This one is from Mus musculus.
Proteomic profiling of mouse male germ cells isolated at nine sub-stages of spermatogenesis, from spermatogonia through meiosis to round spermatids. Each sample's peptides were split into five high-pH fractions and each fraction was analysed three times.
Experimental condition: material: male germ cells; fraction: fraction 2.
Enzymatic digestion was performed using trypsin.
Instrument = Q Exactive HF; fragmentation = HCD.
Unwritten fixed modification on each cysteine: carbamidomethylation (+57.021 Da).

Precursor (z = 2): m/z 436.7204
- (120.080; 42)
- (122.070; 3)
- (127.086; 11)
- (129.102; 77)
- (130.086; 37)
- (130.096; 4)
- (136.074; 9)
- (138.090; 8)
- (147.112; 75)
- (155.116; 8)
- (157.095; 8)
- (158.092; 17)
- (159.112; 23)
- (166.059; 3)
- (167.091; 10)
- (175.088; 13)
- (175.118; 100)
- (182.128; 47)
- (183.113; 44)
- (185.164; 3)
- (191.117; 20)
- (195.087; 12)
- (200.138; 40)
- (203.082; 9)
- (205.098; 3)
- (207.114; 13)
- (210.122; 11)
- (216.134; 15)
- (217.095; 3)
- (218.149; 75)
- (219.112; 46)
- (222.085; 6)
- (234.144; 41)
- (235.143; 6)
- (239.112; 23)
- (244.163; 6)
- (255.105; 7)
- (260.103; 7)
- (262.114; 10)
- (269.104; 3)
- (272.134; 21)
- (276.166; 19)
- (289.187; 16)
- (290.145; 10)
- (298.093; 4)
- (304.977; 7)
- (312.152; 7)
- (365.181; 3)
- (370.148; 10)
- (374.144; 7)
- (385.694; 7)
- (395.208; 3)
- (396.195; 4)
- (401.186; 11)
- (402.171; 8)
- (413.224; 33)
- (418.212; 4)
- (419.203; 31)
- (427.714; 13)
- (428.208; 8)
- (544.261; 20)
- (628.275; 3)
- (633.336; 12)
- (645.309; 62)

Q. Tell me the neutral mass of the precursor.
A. The calculation (m/z − 1.00728) × 2 returns 871.426 Da.

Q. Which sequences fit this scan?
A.
  QVTMHTR | confident

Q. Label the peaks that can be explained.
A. 158.092 y1-NH3; 175.118 y1; 200.138 a2; 210.122 b2-H2O; 276.166 y2; 312.152 b3-NH3; 395.208 y3-H2O; 396.195 y3-NH3; 413.224 y3; 427.714 prec-H2O²⁺; 428.208 prec-NH3²⁺; 544.261 y4; 645.309 y5